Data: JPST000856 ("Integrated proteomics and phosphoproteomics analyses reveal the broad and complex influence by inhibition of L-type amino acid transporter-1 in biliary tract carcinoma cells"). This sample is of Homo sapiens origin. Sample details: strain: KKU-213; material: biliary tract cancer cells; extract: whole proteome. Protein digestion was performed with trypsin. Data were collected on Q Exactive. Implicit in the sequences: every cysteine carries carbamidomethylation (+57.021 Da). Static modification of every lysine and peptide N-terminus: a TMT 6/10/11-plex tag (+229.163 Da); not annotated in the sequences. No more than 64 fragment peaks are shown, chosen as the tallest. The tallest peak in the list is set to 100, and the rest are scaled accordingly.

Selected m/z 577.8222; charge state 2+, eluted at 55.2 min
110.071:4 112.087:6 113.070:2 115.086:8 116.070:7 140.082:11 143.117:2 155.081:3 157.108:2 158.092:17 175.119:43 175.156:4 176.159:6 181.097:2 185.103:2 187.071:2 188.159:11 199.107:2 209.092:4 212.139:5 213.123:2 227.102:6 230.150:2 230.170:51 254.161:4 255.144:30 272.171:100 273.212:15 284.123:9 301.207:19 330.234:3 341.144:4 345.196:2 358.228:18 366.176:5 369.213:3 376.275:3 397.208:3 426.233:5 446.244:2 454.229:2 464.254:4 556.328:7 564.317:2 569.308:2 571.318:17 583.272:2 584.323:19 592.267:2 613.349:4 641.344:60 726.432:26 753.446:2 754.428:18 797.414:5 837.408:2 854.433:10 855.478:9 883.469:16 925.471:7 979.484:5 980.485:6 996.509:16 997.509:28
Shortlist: {"AGPEGIEPR": 0.99}
Modified residues: only the fixed ones
Matched intensity: 76%
Cleavages seen: 7 of 8
From protein: Unhealthy ribosome biogenesis protein 2 homolog (URB2, Q14146)
Protein positions: 859-867
Organism: Homo sapiens
Observed mass: 1153.630 Da
Peaks accounted for: 112.087 (imm(R-17)) | 155.081 (GP internal) | 157.108 (y1-18) | 158.092 (y1-17) | 175.119 (y1) | 187.071 (EG internal) | 199.107 (PE-28 internal) | 209.092 (PE-18 internal) | 227.102 (PE internal) | 230.170 (intact tag) | 254.161 (y2-18) | 255.144 (y2-17) | 272.171 (y2) | 273.212 (a1) | 284.123 (GPE internal) | 301.207 (b1) | 330.234 (a2) | 341.144 (GPEG internal) | 358.228 (b2) | 397.208 (PEGI internal) | 556.328 (a4) | 569.308 (prec-17(2+)) | 571.318 (y5) | 584.323 (b4) | 613.349 (a5) | 641.344 (b5) | 726.432 (a6) | 754.428 (b6) | 797.414 (y7) | 837.408 (y8-17) | 854.433 (y8) | 855.478 (a7) | 883.469 (b7)